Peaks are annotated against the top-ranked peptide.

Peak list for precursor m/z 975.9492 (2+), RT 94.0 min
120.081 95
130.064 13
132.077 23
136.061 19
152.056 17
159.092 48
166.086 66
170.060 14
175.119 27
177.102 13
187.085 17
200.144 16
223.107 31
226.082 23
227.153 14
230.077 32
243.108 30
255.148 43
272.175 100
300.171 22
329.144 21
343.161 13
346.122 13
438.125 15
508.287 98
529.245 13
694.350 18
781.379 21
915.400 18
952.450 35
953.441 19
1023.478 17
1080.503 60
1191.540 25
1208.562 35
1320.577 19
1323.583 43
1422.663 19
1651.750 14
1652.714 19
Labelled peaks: 272.175 [a2]; 508.287 [y4]; 1080.503 [y11]; 159.092 [immonium W]; 1323.583 [y13]; 952.450 [y9]; 1208.562 [y12]; 230.077 [int. ND]; 243.108 [int. AGN]; 175.119 [y1]; 1191.540 [y12-NH3]; 300.171 [b2]; 329.144 [int. NDV]; 781.379 [y7]; 1422.663 [y14]; 694.350 [y6]; 1023.478 [y10]; 1651.750 [y16]; 529.245 [b4]; 343.161 [int. IND]
First choice: WINDVDQGAGNSADGYIR
P(correct): 0.99
Modifications: none | Molecular formula: C83H123N25O30 | Share of listed intensity explained: 58% | Cleavage: one end was not made by the enzyme

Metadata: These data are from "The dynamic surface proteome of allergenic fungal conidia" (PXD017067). Conditions of this sample: strain: CEA10; material: resting conidia. The digestion used trypsin. Run on Q Exactive.